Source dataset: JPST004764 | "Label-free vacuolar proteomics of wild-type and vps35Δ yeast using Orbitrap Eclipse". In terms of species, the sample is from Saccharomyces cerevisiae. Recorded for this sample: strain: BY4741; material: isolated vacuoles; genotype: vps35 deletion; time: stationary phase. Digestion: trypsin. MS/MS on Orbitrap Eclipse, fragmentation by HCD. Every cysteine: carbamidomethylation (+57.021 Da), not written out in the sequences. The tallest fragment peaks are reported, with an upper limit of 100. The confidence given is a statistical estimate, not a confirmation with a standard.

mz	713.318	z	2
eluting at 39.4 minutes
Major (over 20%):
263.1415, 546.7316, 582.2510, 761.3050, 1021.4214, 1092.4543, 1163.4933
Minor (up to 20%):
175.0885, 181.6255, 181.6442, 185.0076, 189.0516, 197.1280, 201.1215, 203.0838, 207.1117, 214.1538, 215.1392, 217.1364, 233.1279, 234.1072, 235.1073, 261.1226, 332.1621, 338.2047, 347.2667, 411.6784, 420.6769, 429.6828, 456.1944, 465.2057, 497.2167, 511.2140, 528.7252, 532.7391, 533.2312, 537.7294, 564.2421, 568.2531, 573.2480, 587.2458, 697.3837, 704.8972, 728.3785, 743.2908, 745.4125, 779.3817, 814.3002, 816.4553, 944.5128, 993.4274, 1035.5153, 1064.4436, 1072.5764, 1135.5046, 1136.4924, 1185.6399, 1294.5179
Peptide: ADRDESSPYAAML [confident]
Intensity explained: 63%; Cleavages seen: 6 of 12; Cleavage: one end was not made by the enzyme; Stretches of unproven order: A1-E5, M12-L13
Peak annotations: 175.0885 [internal AM-28] | 203.0838 [internal AM] | 207.1117 [internal YA-28] | 233.1279 [internal PY-28] | 235.1073 [internal YA] | 261.1226 [internal PY] | 263.1415 [y2] | 332.1621 [internal PYA] | 420.6769 [b8-18^2] | 429.6828 [b8^2] | 511.2140 [b9^2] | 537.7294 [b10-18^2] | 546.7316 [b10^2] | 573.2480 [b11-18^2] | 582.2510 [b11^2] | 587.2458 [b5] | 743.2908 [b7-18] | 761.3050 [b7] | 993.4274 [a9] | 1021.4214 [b9] | 1092.4543 [b10] | 1135.5046 [a11] | 1163.4933 [b11]